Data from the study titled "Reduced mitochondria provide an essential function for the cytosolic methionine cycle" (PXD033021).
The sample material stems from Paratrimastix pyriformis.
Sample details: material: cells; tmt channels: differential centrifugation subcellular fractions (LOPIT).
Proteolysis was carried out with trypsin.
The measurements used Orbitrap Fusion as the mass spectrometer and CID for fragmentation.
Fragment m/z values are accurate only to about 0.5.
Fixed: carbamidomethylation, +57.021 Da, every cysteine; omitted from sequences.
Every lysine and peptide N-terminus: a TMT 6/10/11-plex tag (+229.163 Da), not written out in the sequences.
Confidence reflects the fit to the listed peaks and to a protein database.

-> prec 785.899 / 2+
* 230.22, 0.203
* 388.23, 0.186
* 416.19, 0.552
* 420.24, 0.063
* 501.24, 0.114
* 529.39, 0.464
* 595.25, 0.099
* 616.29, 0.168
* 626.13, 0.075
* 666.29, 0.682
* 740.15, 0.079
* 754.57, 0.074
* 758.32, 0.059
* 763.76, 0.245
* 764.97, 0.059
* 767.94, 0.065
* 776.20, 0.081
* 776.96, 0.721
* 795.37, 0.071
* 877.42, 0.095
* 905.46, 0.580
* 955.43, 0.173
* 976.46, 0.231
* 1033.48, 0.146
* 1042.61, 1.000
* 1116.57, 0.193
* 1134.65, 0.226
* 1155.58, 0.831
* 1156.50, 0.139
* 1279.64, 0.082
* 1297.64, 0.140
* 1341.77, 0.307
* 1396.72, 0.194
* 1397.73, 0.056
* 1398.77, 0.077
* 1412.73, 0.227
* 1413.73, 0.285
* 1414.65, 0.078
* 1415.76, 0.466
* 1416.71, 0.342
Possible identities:
  WISCEAGTYVR | secure
Modified residues: only the fixed ones | Share of listed intensity explained: 73% | Protein match: Centromere/microtubule-binding protein cbf5 (PAPYR_3224, A0ABQ8UN45) | Termini: one end was not made by the enzyme
Fragment ions:
| m/z | ion |
|---|---|
| 595.25 | y5 |
| 666.29 | y6 |
| 795.37 | y7 |
| 955.43 | y8 |
| 1042.61 | y9 |
| 1155.58 | y10 |
| 416.19 | b1 |
| 529.39 | b2 |
| 616.29 | b3 |
| 905.46 | b5 |
| 976.46 | b6 |
| 1033.48 | b7 |
| 1134.65 | b8 |
| 1297.64 | b9 |
| 1396.72 | b10 |
| 420.24 | y3-17 |
| 758.32 | b4-18 |
| 1116.57 | b8-18 |
| 1279.64 | b9-18 |
| 388.23 | a1 |
| 501.24 | a2 |
| 877.42 | a5 |
| 776.96 | p-18^2 |
| 1156.50 | y10 13C |
| 1397.73 | b10 13C |